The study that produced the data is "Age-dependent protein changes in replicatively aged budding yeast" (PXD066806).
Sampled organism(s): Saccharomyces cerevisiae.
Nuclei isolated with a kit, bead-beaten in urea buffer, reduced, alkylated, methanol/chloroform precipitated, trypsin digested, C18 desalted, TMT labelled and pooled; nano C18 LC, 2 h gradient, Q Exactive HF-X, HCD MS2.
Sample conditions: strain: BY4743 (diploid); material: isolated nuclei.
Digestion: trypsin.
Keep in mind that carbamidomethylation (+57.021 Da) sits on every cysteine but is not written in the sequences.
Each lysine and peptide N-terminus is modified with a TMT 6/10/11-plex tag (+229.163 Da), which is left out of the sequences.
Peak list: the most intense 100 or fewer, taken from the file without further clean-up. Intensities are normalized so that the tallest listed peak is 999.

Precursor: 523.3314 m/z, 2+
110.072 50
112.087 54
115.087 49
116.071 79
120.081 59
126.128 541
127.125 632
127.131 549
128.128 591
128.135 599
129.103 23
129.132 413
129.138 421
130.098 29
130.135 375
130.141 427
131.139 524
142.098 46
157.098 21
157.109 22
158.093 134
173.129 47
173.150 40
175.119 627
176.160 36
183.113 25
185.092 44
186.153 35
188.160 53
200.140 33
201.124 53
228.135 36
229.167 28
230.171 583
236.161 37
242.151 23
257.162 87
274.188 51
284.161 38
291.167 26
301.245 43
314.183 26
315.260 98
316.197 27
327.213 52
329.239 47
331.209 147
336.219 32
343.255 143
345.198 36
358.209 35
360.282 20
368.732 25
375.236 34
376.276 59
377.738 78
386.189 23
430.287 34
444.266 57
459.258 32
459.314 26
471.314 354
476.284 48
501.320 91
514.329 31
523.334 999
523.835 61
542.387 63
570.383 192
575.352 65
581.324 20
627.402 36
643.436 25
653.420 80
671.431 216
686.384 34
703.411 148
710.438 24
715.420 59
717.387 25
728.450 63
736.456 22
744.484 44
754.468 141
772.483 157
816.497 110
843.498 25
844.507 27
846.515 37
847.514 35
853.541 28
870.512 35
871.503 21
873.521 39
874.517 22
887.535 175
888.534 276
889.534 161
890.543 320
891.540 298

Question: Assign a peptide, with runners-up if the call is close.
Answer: LQVTTVR
Confidence in the match: very high, 99%

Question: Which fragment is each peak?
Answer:
112.087 → imm(R-NH3)
126.128 → reporter ion
127.125 → reporter ion
127.131 → reporter ion
128.128 → reporter ion
128.135 → reporter ion
129.132 → reporter ion
129.138 → reporter ion
130.135 → reporter ion
130.141 → reporter ion
131.139 → reporter ion
157.109 → y1-H2O
158.093 → y1-NH3
173.129 → int VT-CO
175.119 → y1
183.113 → int VT-H2O
200.140 → int QV-CO
201.124 → int VT
228.135 → int QV
230.171 → cleaved tag
257.162 → y2-NH3
274.188 → y2
315.260 → a1
343.255 → b1
358.209 → y3-NH3
375.236 → y3
459.258 → y4-NH3
471.314 → b2
476.284 → y4
514.329 → p-H2O²⁺
523.334 → p²⁺
523.835 → p²⁺ 13C
542.387 → a3
570.383 → b3
575.352 → y5
643.436 → a4
653.420 → b4-H2O
671.431 → b4
686.384 → y6-NH3
703.411 → y6
744.484 → a5
754.468 → b5-H2O
772.483 → b5
853.541 → b6-H2O

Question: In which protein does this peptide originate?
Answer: SRP-independent targeting protein 3 (PHO88, P38264), residues 79 to 85.

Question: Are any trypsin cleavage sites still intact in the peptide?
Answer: Zero.